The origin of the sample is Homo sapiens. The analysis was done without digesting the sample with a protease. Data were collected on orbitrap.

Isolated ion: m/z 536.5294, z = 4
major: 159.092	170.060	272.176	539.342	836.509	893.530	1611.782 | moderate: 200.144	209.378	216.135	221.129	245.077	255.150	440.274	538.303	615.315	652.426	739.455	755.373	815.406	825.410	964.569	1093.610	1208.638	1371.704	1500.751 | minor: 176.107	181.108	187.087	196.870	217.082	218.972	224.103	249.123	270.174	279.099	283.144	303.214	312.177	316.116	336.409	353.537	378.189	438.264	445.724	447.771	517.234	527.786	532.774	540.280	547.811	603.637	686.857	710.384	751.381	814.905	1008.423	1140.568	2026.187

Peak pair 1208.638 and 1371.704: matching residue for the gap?
A residue mass of 163.063, that of tyrosine (Y), matches the observed gap of 163.066.

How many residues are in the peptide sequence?
A total of 18 residues.

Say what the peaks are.
| m/z | ion |
|---|---|
| 159.092 | imm W |
| 216.135 | SK internal |
| 217.082 | DE-CO internal |
| 245.077 | DE internal |
| 270.174 | y4++ |
| 272.176 | a2 |
| 279.099 | YD internal |
| 303.214 | y2 |
| 316.116 | DEA internal |
| 378.189 | b6-NH3++ |
| 438.264 | y8-H2O++ |
| 440.274 | y3 |
| 517.234 | b8-NH3++ |
| 538.303 | y10-H2O++ |
| 539.342 | y4 |
| 615.315 | y16+++ |
| 652.426 | y5 |
| 739.455 | y6 |
| 755.373 | b6-NH3 |
| 814.905 | y14++ |
| 836.509 | y7 |
| 893.530 | y8 |
| 964.569 | y9 |
| 1093.610 | y10 |
| 1208.638 | y11 |
| 1371.704 | y12 |
| 1500.751 | y13 |
| 1611.782 | y14-NH3 |

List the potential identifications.
WISKQEYDEAGPSIVHRK
Match confidence: 99%

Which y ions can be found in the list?
y2, y3, y4, y5, y6, y7, y8, y9, y10, y11, y12, y13, y14 and y16.